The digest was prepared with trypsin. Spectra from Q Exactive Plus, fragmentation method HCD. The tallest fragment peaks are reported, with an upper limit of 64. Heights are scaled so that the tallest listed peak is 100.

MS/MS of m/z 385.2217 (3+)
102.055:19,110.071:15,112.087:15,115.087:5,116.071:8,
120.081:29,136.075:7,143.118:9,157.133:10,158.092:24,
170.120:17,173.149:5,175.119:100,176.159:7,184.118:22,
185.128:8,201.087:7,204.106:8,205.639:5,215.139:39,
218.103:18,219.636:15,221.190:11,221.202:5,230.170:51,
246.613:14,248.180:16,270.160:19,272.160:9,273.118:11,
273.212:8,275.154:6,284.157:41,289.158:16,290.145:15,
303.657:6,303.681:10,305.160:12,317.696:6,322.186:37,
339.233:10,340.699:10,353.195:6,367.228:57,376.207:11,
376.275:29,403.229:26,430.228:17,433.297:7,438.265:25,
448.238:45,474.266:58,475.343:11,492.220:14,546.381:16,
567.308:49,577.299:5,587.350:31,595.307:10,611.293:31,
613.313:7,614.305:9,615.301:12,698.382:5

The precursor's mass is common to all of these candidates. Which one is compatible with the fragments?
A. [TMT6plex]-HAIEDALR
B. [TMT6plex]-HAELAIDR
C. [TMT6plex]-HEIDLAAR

Answer: B ([TMT6plex]-HAELAIDR).

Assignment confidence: secure
Explained peaks: imm E (102.055), imm H (110.071), imm R-NH3 (112.087), int. LA-CO (157.133), y1-NH3 (158.092), y1 (175.119), b1^2+ (184.118), int. LA (185.128), int. AE (201.087), b2^2+ (219.636), tag ion (230.170), y2-NH3 (273.118), b3-H2O^2+ (275.154), b3^2+ (284.157), y2 (290.145), a1 (339.233), b4^2+ (340.699), b1 (367.228), y3 (403.229), b2 (438.265), y4 (474.266), b3 (567.308), y5 (587.350), y6-H2O (698.382)